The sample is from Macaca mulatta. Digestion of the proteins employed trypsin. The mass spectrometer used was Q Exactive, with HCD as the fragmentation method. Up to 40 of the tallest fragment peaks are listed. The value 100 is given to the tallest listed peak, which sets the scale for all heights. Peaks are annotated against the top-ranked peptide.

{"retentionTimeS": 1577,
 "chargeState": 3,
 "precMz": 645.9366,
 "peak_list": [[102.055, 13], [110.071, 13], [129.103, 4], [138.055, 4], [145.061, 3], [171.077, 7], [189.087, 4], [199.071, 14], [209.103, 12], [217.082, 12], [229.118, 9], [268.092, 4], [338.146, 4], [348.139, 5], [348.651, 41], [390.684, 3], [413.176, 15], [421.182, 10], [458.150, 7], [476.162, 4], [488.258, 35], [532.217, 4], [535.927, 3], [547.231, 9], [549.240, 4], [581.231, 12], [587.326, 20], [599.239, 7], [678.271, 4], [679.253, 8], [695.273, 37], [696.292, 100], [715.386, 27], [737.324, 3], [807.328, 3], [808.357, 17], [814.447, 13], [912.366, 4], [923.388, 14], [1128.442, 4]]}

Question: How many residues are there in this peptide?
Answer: The peptide is 17 residues long.

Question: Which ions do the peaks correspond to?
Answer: 413.176 y3 +HQE, 599.239 y5 +GE, 696.292 y6 +P, 348.651 y6(2+), 912.366 y8 +SE, 1128.442 y10 +DT, 209.103 b2 +AH, 338.146 b3 +E, 581.231 b5 +NE, 695.273 b6 +N, 348.139 b6(2+), 808.357 b7 +I, 923.388 b8 +D, 807.328 y7-18, 547.231 b10-18(2+), 171.077 int(TS-18), 189.087 int(TS), 199.071 int(DT-18), 217.082 int(DT), 229.118 int(ID), 421.182 int(PGEH), 549.240 int(PGEHQ), 102.055 immonium E, 110.071 immonium H

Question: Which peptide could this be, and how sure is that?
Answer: AHENENIDTSEPGEHQE, probability 0.99

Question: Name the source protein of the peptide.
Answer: SPARC-like protein 1 (SPARCL1, F6R2E7), residues 387 to 403 (shared; other genes: 1).

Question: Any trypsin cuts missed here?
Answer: Missed sites: 0.